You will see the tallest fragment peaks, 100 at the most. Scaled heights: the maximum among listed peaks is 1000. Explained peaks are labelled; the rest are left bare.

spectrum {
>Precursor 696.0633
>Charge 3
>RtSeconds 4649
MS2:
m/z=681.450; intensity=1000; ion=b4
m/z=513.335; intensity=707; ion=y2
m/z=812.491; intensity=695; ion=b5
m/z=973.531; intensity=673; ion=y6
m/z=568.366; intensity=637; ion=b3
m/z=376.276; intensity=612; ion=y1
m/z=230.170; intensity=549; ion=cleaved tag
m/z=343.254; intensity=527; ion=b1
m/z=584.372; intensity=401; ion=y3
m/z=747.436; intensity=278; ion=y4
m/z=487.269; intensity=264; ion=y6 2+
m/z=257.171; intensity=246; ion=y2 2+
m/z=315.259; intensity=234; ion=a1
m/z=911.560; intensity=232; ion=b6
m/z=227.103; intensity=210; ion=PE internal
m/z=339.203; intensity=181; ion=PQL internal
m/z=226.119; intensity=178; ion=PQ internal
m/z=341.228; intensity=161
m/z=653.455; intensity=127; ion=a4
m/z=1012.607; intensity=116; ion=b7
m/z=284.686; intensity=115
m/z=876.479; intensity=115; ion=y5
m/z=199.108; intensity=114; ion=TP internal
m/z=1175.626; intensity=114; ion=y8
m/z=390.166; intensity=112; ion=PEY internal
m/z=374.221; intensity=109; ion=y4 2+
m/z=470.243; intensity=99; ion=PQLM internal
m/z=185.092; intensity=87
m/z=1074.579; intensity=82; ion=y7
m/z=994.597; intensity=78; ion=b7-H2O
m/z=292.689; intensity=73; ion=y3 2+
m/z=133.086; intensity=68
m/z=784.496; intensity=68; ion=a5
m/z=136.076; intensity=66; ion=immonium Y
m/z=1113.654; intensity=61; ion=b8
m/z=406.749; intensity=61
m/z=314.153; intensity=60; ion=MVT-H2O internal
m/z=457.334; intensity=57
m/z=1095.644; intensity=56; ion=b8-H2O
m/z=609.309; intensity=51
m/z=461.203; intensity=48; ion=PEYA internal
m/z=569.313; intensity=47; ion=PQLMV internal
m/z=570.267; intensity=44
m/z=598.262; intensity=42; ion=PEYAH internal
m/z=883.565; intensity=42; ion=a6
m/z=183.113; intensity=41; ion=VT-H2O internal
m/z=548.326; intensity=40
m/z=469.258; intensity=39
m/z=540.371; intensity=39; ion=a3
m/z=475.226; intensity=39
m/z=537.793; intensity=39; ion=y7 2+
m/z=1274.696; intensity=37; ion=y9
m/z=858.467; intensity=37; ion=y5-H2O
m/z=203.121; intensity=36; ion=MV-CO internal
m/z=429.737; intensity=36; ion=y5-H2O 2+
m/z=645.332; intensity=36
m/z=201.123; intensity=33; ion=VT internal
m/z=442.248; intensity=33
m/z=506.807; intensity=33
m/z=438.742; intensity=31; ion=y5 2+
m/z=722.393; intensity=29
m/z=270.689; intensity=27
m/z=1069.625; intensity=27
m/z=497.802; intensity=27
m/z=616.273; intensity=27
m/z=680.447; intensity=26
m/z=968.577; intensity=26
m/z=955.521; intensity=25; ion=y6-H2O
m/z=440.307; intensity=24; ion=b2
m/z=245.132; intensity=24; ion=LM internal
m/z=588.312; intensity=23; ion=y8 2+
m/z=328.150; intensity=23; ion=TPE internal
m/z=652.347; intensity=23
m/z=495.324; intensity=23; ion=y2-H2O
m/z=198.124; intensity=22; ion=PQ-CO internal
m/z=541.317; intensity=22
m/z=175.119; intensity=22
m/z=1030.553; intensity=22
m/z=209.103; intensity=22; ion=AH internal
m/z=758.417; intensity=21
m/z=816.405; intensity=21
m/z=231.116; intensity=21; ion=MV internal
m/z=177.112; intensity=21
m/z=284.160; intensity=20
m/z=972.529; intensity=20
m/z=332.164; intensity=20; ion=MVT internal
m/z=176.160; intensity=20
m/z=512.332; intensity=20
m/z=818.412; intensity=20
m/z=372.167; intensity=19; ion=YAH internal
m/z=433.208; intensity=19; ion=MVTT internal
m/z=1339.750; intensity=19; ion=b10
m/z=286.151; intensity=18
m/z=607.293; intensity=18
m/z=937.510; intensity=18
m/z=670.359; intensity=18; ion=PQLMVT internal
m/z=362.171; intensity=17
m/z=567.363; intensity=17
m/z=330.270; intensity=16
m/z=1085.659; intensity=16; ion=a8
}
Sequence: [TMT6plex]-IPQLMVTTPEYAHK[TMT6plex]
Probability correct: 0.99
Molecular formula: C90[13C]8H158N20[15N]2O25S; Intensity explained: 88%; Backbone bonds with an ion: 13 of 13; Protein match: Probable cytochrome P450 28d1 (Cyp28d1, Q9VMT5); Taxon: Drosophila melanogaster; Order not fixed by the main ion series: none

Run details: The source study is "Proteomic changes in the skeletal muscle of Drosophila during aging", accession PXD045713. The specimen is from Drosophila melanogaster. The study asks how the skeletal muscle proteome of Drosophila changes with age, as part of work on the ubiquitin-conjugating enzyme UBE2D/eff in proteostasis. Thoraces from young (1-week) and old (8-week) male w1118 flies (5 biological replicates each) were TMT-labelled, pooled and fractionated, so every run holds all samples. Sample conditions: run type: fraction series; strain: w1118; material: thorax (skeletal muscle), male; mixed conditions: age 1 week and 8 weeks; fraction: 11. Digestion of the proteins employed trypsin. Data were collected with HCD fragmentation on Orbitrap Fusion.